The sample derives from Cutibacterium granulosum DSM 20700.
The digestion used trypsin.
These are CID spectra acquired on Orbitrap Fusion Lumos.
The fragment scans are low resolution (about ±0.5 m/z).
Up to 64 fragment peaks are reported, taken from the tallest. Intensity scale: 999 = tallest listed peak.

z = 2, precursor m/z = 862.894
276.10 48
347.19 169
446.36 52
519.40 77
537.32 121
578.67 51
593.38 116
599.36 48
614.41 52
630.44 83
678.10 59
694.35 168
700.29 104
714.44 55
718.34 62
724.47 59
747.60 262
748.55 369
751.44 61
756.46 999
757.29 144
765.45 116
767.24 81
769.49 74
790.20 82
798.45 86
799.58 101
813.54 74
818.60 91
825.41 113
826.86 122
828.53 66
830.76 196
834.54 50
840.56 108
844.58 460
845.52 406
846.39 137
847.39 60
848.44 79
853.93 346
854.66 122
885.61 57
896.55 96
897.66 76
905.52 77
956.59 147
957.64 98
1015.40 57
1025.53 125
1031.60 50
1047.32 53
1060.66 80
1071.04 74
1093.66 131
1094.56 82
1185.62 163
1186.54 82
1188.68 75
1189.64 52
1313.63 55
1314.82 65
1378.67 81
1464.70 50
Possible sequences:
  VNPTQC[Carbamidomethyl]EAMTM[Oxidation]VATR (confidence 0.85)
  VNPTQC[Carbamidomethyl]EAM[Oxidation]TMVATR (confidence 0.10)
Positional isomers that this scan does not fully resolve.
Mods: carbamidomethylation on C6 and oxidation on M11; Bond coverage: 11 of 14; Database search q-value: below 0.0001; From protein: Fumarate hydratase class II (fumC, U1FE75); Protein positions: 327-341; Protein's organism: Cutibacterium granulosum
Annotated peaks (top candidate): {"276.10": "y2", "347.19": "y3", "446.36": "y4", "593.38": "y5 or y10++", "694.35": "y6", "700.29": "b6", "756.46": "y13++", "813.54": "y14++", "825.41": "y7", "853.93": "precursor-H2O++", "896.55": "y8", "1025.53": "y9", "1031.60": "b9", "1185.62": "y10", "1186.54": "y10 iso1", "1313.63": "y11", "1378.67": "b12"}